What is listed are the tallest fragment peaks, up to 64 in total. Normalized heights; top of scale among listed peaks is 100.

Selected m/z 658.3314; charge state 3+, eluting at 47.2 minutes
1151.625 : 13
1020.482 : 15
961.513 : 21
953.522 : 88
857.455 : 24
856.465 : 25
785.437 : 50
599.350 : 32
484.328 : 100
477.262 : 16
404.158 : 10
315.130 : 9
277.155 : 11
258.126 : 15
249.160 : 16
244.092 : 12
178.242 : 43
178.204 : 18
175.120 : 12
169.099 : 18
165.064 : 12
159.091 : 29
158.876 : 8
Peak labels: 175.120 is y1 +R, 484.328 is y4 +PVL, 599.350 is y5 +D, 785.437 is y6 +W, 856.465 is y7 +A, 953.522 is y8 +P, 477.262 is y8++, 277.155 is b2 +IY, 1020.482 is b9, 249.160 is a2, 169.099 is internal-PA, 244.092 is internal-NE, 258.126 is internal-AW, 315.130 is internal-NEA, 159.091 is immonium W
Top hit: IYSVNEANEPAWDPVLR (high)
Monoisotopic mass: 1971.9690 Da
Cleavages seen: 7 of 16
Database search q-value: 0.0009
Measured neutral mass: 1971.972 Da

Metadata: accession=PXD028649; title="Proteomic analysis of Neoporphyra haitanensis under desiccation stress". This sample is of Pyropia haitanensis origin. Conditions of this sample: material: thalli; treatment: hydrated (control). Enzyme used for proteolysis: trypsin. These are HCD spectra acquired on Orbitrap Fusion Lumos.